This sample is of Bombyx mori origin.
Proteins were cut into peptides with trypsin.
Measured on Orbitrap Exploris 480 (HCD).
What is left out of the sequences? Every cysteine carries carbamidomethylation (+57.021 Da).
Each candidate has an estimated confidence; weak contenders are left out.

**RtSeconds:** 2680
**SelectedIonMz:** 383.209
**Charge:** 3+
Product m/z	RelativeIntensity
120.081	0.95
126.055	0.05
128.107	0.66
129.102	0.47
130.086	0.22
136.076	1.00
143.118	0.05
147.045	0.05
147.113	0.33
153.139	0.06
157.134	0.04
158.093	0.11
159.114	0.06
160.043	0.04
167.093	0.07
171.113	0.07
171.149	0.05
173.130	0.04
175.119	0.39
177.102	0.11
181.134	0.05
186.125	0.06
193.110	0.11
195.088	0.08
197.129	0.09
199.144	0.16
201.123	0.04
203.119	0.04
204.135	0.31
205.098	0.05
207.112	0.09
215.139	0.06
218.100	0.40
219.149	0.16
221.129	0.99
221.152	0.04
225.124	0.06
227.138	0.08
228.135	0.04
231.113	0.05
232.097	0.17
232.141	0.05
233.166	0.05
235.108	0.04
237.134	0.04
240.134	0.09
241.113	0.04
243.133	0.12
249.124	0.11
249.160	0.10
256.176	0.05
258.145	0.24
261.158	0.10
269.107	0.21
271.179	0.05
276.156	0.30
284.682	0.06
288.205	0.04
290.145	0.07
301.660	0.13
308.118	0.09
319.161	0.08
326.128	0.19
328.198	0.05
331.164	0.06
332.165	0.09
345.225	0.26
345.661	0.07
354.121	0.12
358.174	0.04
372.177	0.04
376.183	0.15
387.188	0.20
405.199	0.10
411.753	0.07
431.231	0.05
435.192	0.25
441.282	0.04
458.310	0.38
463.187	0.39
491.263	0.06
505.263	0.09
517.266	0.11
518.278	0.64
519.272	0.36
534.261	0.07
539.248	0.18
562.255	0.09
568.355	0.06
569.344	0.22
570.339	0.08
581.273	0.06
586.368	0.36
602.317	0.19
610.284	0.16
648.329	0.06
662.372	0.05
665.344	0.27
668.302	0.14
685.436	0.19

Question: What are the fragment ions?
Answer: 175.119 (y1) | 463.187 (b4) | 458.310 (y4) | 586.368 (y5) | 345.225 (y3) | 435.192 (a4) | 569.344 (y5-NH3) | 269.107 (b2) | 326.128 (b3) | 685.436 (y6) | 232.097 (b4^2+) | 158.093 (y1-NH3) | 562.255 (b5) | 308.118 (b3-H2O) | 345.661 (b6^2+) | 411.753 (y7^2+) | 534.261 (a5) | 328.198 (y3-NH3) | 271.179 (y2-NH3) | 441.282 (y4-NH3) | 288.205 (y2) | 241.113 (a2)

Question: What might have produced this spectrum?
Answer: HMGHVQLGLR
Probability: 99%

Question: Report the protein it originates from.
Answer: V-type proton ATPase subunit a (A0A8R2R0B6), residues 165 to 174.

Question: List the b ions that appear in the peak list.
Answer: b2, b3, b4, b5 and b6.